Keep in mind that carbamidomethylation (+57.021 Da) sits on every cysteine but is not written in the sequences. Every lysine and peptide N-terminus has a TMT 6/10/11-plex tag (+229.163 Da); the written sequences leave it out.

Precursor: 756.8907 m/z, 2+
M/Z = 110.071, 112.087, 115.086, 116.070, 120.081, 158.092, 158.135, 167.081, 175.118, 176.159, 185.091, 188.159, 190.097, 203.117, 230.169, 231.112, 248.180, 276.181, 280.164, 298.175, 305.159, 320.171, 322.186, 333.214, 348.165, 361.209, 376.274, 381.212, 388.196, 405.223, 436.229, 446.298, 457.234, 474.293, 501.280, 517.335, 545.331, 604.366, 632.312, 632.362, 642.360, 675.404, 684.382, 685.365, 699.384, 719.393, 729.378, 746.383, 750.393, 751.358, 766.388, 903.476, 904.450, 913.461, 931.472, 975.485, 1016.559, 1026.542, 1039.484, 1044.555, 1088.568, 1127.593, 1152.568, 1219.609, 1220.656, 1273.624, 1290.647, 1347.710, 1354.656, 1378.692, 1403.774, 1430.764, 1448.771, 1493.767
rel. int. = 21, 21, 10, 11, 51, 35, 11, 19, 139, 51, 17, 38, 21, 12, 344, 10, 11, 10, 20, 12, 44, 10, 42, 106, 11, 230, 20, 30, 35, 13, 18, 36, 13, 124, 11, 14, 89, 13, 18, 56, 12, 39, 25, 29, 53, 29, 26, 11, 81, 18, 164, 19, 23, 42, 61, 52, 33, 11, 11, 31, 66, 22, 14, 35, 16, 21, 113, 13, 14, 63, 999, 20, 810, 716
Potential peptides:
1. MLASDPSLM(+15.99)FR | very high, 99%
Mods: oxidation on M9; Monoisotopic mass: 1511.7679 Da; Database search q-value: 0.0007; Protein match: Uncharacterized protein (NEMVEDRAFT_v1g215413, A7SPH4); Position in protein: 629-639; Species: Nematostella vectensis; Precursor neutral mass: 1511.767 Da
Annotated peaks: y1+ at 175.118, y2+ at 322.186, y6+ at 766.388, y9+ at 1039.484, y10+ at 1152.568, b1+ at 361.209, b2+ at 474.293, b3+ at 545.331, b4+ at 632.362, b7+ at 931.472, b8+ at 1044.555, y1-NH3+ at 158.092, y2-NH3+ at 305.159, y3-CH4SO+ at 405.223, y8-CH4SO+ at 904.450, y9-CH4SO+ at 975.485, y10-CH4SO+ at 1088.568, b5-H2O+ at 729.378, b7-H2O+ at 913.461, b8-H2O+ at 1026.542, b9-CH4SO+ at 1127.593, a1+ at 333.214, a2+ at 446.298, a3+ at 517.335, a4+ at 604.366, a7+ at 903.476, a8+ at 1016.559, int. PSL-H2O at 280.164, int. PSL at 298.175, imm(R-NH3) at 112.087, imm(F) at 120.081, tag ion at 230.169

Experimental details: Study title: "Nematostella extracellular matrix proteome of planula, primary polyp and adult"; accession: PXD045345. The sample material stems from Nematostella vectensis. Sample conditions: material: decellularized mesoglea (extracellular matrix). Proteolytic enzyme: trypsin. Acquisition was done on Q Exactive.